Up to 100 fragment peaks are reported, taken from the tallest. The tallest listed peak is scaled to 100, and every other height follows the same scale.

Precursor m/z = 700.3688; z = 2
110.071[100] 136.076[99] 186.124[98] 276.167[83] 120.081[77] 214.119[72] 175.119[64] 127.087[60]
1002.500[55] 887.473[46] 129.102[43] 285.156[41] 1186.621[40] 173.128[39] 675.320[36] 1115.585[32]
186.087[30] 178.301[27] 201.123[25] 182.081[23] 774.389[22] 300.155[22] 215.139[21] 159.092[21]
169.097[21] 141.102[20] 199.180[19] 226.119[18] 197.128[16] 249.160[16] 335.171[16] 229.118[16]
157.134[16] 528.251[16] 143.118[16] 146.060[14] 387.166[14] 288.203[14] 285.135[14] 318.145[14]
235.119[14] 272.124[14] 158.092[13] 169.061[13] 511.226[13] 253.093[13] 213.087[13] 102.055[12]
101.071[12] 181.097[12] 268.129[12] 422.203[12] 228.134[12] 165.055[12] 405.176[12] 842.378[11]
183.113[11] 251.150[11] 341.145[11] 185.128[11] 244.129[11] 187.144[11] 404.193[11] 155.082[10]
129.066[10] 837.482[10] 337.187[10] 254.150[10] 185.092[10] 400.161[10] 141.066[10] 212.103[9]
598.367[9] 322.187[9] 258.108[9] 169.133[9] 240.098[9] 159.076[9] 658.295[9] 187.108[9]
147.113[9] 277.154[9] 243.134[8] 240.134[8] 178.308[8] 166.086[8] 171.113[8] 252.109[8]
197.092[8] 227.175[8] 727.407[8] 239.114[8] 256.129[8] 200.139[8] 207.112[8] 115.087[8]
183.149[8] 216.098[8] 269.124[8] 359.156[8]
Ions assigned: 175.12 -> y1; 276.17 -> y2; 528.25 -> y4; 675.32 -> y5; 774.39 -> y6; 887.47 -> y7; 1002.50 -> y8; 1115.59 -> y9; 1186.62 -> y10; 214.12 -> b2; 285.16 -> b3; 158.09 -> y1-NH3; 511.23 -> y4-NH3; 658.30 -> y5-NH3; 197.09 -> b2-NH3; 268.13 -> b3-NH3; 186.12 -> a2; 143.12 -> internal VA-CO; 157.13 -> internal AI-CO; 171.11 -> internal VA; 185.13 -> internal AI; 201.12 -> internal ID-CO; 229.12 -> internal ID; 253.09 -> internal HD; 285.14 -> internal FH; 300.16 -> internal AID; 400.16 -> internal FHD; 110.07 -> imm H; 120.08 -> imm F
Suggested sequence: NVAIDLVFHDTR
Match confidence: very high
Mods: none
Calculated monoisotopic mass: 1398.7256 Da
Precursor error: -1.8 ppm
Share of listed intensity explained: 48%
Protein: Sushi, von Willebrand factor type A, EGF and pentraxin domain-containing protein 1 (O3P69_007593, A0AAW0UWV9)
Location: 47-58
Organism: Scylla paramamosain
Neutral mass: 1398.723 Da
Cleavage: one end was not made by the enzyme
Stretches of unproven order: N1-V2, H9-D10

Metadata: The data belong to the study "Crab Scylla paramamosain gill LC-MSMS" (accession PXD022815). Origin (species): Scylla paramamosain. The sample was digested using trypsin. Instrument used: Orbitrap Fusion Lumos. Fragmentation used: HCD.